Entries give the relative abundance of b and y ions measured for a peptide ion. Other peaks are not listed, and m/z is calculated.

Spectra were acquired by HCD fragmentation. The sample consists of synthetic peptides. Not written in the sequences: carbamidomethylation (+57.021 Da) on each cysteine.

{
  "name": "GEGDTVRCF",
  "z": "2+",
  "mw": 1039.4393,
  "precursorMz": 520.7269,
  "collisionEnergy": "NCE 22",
  "moz": [854.383,187.071,482.218,682.334,581.286,359.120,797.361,427.695,326.117,715.337,244.093,438.187,460.167,166.086,559.236,875.368,492.216,341.671],
  "i": [100.0,52.0,32.0,31.0,22.0,14.0,14.0,13.0,12.0,11.0,9.0,8.0,8.0,7.0,6.0,6.0,4.0,2.0],
  "ann": ["y7","b2","y3","y5","y4","b4","y6","y7²⁺","y2","b7","b3","b8²⁺","b5","y1","b6","b8","y8²⁺","y5²⁺"]
}

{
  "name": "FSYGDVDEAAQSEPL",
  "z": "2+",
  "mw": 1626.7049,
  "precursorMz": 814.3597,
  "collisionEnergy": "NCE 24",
  "moz": [229.155,1399.565,1183.490,984.395,669.288,644.325,784.315,913.357,1055.432,1270.522,132.102,358.197,573.288],
  "i": [100.0,13.0,5.0,4.0,3.0,2.0,2.0,2.0,2.0,2.0,1.0,1.0,1.0],
  "ann": ["y2","b13","b11","b9","b6","y6","b7","b8","b10","b12","y1","y3","y5"]
}

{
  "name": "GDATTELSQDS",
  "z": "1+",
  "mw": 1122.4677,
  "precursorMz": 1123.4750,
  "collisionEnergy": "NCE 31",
  "moz": [575.231,688.315,345.140,244.093,549.251,436.167,349.135,775.347,446.188,678.294,779.342,903.405,106.050,1018.432,173.056,221.077],
  "i": [100.0,61.9,54.0,50.8,41.3,38.1,33.3,31.7,22.2,15.9,9.5,9.5,7.9,7.9,6.3,6.3],
  "ann": ["b6","b7","b4","b3","y5","y4","y3","b8","b5","y6","y7","b9","y1","b10","b2","y2"]
}

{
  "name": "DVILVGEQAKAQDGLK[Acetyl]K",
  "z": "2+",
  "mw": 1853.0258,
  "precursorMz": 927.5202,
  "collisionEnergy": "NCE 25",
  "moz": [1314.701,763.930,441.271,328.187,487.324,707.388,1367.717,820.473,1413.770,854.462,657.854,1000.579,870.007,317.218,1128.637,929.541,215.103],
  "i": [100.0,60.0,56.0,55.0,51.0,46.0,46.0,39.0,34.0,18.0,17.0,17.0,15.0,13.0,11.0,10.0,8.0],
  "ann": ["y12","y14²⁺","b4","b3","y4","y13²⁺","b13","y15²⁺","y13","b8","y12²⁺","y9","y16²⁺","y2","y10","y8","b2"]
}

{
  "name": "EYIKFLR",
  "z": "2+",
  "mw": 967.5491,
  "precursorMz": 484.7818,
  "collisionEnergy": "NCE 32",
  "moz": [563.366,435.271,676.450,293.113,175.119,288.203,420.261,282.187,338.729,839.514],
  "i": [100.0,67.0,59.0,25.0,18.0,14.0,12.0,10.0,9.0,4.0],
  "ann": ["y4","y3","y5","b2","y1","y2","y6²⁺","y4²⁺","y5²⁺","y6"]
}

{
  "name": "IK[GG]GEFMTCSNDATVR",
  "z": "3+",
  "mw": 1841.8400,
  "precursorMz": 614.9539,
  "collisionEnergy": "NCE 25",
  "moz": [762.374,820.402,689.362,922.405,675.342,461.706,1023.452,921.450,461.229,561.299,175.119,446.272,512.230,375.235,274.187,356.229,865.385,381.691,542.293,410.705],
  "i": [100.0,80.0,73.0,72.0,66.0,39.0,38.0,36.0,32.0,29.0,28.0,24.0,18.0,15.0,13.0,12.0,10.0,8.0,8.0,7.0],
  "ann": ["y7","b6","b5","y8","y6","y8²⁺","y9","b7","b7²⁺","y5","y1","y4","y9²⁺","y3","y2","b2","y14²⁺","y7²⁺","b4","b6²⁺"]
}